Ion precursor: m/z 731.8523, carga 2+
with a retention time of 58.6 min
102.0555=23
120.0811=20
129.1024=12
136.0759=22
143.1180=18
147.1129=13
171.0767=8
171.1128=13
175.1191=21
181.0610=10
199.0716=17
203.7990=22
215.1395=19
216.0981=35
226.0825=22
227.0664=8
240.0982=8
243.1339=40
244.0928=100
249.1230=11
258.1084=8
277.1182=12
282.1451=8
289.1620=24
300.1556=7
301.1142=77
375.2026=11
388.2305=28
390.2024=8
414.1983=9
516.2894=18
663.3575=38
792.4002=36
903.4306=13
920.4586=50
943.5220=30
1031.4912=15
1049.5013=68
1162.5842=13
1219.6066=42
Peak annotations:
  175.1191 y1
  289.1620 y2
  388.2305 y3
  516.2894 y4
  663.3575 y5
  792.4002 y6
  920.4586 y7
  1049.5013 y8
  1162.5842 y9
  1219.6066 y10
  244.0928 b2
  301.1142 b3
  414.1983 b4
  903.4306 y7-17
  1031.4912 y8-18
  226.0825 b2-18
  227.0664 b2-17
  216.0981 a2
  143.1180 internal GL-28
  171.1128 internal GL
  215.1395 internal LE-28
  240.0982 internal EQ-18
  243.1339 internal LE
  249.1230 internal EF-28
  258.1084 internal EQ
  277.1182 internal EF
  282.1451 internal EGL-18
  300.1556 internal EGL
  375.2026 internal FQV
  102.0555 immonium E
  120.0811 immonium F
Best candidate: NEGLEQEFQVNR
Conf.: 0.99
Modified residues: none
Formula: C61H95N19O23
Mass error: +3.6 ppm
Share of listed intensity explained: 85%
Backbone bonds with an ion: 10 of 11
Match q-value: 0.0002
Neutral mass: 1461.690 Da
Stretches of unproven order: N1-E2

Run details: Digest: trypsin. Run on Q Exactive.